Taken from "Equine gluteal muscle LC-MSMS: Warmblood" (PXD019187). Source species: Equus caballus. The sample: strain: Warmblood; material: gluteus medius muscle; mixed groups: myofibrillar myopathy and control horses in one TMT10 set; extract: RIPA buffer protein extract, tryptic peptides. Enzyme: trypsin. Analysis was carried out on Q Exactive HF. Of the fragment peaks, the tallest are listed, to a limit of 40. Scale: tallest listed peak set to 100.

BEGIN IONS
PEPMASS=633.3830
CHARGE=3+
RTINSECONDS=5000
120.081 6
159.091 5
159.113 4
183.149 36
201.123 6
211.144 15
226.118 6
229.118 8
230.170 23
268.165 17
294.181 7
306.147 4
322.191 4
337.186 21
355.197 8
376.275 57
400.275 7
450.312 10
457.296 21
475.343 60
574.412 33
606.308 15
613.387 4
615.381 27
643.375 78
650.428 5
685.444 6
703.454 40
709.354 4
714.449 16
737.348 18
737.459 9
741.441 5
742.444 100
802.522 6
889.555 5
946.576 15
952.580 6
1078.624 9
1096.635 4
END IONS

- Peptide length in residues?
  It has 14 residues.

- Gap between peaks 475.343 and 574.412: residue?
  The peaks are 99.069 apart, matching valine (V) with residue mass 99.068.

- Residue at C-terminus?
  Lysine [K].

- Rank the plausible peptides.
  [+229.1629]-GIGWVPIGSVEVVK[+229.1629] [near certain]

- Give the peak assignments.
  Imm-W (159.091) | PI-CO internal (183.149) | VE-CO internal (201.123) | PI internal (211.144) | VE internal (229.118) | whole tag (230.170) | PIG internal (268.165) | PIGS internal (355.197) | y1 (376.275) | b2 (400.275) | b3 (457.296) | y2 (475.343) | y3 (574.412) | a4 (615.381) | b4 (643.375) | y4-H2O (685.444) | y4 (703.454) | a5 (714.449) | b5 (742.444) | y5 (802.522) | y6 (889.555) | y7 (946.576) | b7 (952.580) | b9-H2O (1078.624) | b9 (1096.635)